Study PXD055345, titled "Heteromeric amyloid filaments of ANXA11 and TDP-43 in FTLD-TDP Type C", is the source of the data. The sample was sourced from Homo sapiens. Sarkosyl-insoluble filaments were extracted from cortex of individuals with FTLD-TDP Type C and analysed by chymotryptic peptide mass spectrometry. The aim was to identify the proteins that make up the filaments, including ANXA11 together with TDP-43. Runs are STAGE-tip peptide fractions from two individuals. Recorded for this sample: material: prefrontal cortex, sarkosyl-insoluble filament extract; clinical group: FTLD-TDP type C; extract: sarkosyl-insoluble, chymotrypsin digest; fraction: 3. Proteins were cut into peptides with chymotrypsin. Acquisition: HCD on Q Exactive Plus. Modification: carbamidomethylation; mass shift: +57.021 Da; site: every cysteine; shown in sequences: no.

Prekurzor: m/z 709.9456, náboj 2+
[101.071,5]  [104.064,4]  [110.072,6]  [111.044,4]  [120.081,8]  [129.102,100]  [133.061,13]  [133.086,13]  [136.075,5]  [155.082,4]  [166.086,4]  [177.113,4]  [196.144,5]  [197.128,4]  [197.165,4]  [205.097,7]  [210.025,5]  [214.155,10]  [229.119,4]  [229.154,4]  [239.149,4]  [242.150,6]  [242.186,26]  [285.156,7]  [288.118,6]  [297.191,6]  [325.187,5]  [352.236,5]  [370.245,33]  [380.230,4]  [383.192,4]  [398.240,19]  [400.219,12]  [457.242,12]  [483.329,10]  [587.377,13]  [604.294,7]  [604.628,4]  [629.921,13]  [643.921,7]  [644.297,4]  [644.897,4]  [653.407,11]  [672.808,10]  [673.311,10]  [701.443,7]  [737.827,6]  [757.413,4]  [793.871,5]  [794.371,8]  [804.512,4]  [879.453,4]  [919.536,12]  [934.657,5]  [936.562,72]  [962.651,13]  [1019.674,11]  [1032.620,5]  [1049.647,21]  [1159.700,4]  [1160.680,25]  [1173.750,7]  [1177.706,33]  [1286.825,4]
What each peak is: 101.071 Q immonium, 133.061 y1, 155.082 GP internal, 214.155 QI-CO internal, 229.119 y2-NH3, 242.150 QI internal, 242.186 b2, 285.156 y3-H2O, 325.187 LGPG internal, 352.236 b3-H2O, 370.245 b3, 383.192 y4-NH3, 400.219 y4, 457.242 y5, 483.329 b4, 587.377 b11++, 643.921 b12++, 644.897 y12-NH3++, 653.407 y12++, 919.536 y9-NH3, 934.657 a8, 936.562 y9, 962.651 b8, 1019.674 b9, 1032.620 y10-NH3, 1049.647 y10, 1160.680 y11-NH3, 1173.750 b11, 1177.706 y11, 1286.825 b12
Candidate peptides: {"IKQIPRILGPGLN": 0.99}
Modifications: none
Elemental formula: C65H115N19O16
Monoisotopic mass: 1417.8769 Da
Precursor error: -0.2 ppm
Explained intensity: 57%
Cleavages seen: 8 of 12
Termini: one end was not made by the enzyme